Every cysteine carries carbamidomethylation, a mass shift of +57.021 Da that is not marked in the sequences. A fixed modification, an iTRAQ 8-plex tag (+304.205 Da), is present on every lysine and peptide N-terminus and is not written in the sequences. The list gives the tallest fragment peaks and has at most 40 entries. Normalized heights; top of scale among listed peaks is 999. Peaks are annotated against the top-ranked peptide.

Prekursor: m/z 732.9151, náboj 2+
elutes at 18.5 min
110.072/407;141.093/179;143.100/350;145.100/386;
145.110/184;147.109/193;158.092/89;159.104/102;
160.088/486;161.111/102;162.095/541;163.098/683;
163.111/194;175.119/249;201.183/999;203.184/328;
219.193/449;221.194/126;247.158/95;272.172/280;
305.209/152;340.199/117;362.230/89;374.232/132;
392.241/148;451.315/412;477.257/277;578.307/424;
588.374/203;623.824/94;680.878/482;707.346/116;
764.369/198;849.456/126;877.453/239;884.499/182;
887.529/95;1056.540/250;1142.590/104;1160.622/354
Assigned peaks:
immonium H 110.072
cleaved tag 305.209
b1 392.241
y1 451.315
b3 578.307
y2 588.374
b4 707.346
b5 764.369
a6 849.456
b6 877.453
y5 887.529
Potential peptides:
* SADEGLHK [99%]
Mods: only the fixed ones | Molecular formula: C49[13C]14H105N17[15N]2O20 | Calculated mass: 1463.8194 Da | Precursor mass error: -2.5 ppm | Share of listed intensity explained: 24% | Bond coverage: 6 of 7 | Measured neutral mass: 1463.816 Da | Cleavage: one end was not made by the enzyme

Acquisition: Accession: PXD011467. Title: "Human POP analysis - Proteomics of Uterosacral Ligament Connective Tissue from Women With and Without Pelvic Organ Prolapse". Sampled organism(s): Homo sapiens. Recorded for this sample: material: uterosacral ligament connective tissue. The digestion used trypsin. Data were collected on Q Exactive.